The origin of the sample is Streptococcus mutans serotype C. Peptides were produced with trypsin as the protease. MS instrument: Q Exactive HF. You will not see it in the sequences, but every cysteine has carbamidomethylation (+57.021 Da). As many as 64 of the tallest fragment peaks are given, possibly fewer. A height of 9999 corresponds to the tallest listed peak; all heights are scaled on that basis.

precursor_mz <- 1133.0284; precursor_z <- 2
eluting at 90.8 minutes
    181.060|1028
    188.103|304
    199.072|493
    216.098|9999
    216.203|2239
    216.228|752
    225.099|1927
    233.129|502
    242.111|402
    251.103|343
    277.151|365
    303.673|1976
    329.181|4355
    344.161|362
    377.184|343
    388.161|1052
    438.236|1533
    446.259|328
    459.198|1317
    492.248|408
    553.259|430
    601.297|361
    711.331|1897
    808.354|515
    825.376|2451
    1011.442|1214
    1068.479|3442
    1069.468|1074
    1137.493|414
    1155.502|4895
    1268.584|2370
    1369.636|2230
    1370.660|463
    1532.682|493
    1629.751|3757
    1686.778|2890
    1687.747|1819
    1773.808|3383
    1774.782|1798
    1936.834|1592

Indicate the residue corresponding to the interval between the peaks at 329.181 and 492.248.
They sit 163.067 apart, and that matches tyrosine (Y) (residue mass 163.063).

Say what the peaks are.
188.103 is a2+, 199.072 is b2-NH3+, 216.098 is b2+, 242.111 is int SGP, 251.103 is int YS, 277.151 is y2-NH3+, 329.181 is b3+, 438.236 is y4+, 459.198 is int WNGT, 492.248 is b4+, 553.259 is y5+, 711.331 is y7+, 808.354 is y8-NH3+, 825.376 is y8+, 1011.442 is y9+, 1068.479 is y10+, 1137.493 is y11-H2O+, 1155.502 is y11+, 1268.584 is y12+, 1369.636 is y13+, 1532.682 is y14+, 1629.751 is y15+, 1686.778 is y16+, 1773.808 is y17+, 1936.834 is y18+

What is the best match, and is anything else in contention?
- SQIYSGPYTLSGWNGTN[Deamidated]GSFK | 99%

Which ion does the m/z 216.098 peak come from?
m/z 216.098 is assigned as b2+, that is, the first 2 residues (SQ), charge 1+.